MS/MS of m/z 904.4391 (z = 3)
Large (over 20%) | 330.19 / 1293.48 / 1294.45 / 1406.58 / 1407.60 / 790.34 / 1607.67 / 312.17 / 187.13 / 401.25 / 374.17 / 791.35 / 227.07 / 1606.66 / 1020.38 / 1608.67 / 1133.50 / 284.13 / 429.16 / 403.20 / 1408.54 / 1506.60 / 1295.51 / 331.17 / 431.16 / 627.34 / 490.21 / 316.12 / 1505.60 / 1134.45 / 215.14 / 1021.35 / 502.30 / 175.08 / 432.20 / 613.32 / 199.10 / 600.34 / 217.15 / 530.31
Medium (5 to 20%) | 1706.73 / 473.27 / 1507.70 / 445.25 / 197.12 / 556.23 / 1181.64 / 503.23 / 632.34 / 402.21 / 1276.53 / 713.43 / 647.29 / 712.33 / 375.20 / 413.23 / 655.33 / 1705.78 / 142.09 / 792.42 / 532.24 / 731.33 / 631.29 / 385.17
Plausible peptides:
- ITDVFGPEFVTVIC[+57.0215]LDDYHSLDR, firm
Modified residues: carbamidomethylation on C14
Calculated monoisotopic mass: 2710.2949 Da
Bond coverage: 15 of 22
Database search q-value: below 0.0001
Protein's organism: Trichodesmium erythraeum
Precursor neutral mass: 2710.295 Da
Order not shown by the fragments: I1-T2, F5-F9, L21-D22
Identified fragments: 330.19 = b3, 1293.48 = y10, 1294.45 = y10 iso1, 1406.58 = y11, 1407.60 = y11 iso1, 790.34 = y6, 187.13 = a2, 791.35 = y6 iso1, 1606.66 = y13, 1020.38 = y8, 1133.50 = y9, 429.16 = b4, 403.20 = y3, 1506.60 = y12 iso1, 627.34 = y5, 490.21 = y4, 1505.60 = y12, 1134.45 = y9 iso1, 215.14 = b2, 1021.35 = y8 iso1, 175.08 = y1, 473.27 = y4-NH3, 197.12 = b2-H2O, 1276.53 = y10-NH3, 647.29 = y10^2, 712.33 = b7-H2O, 1705.78 = y14, 385.17 = y3-H2O

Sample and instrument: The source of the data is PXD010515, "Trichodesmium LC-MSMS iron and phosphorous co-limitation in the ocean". The sample derives from Trichodesmium erythraeum IMS101. Digestion enzyme: trypsin. These spectra were measured on Orbitrap Fusion. Fragment m/z values are accurate only to about 0.5.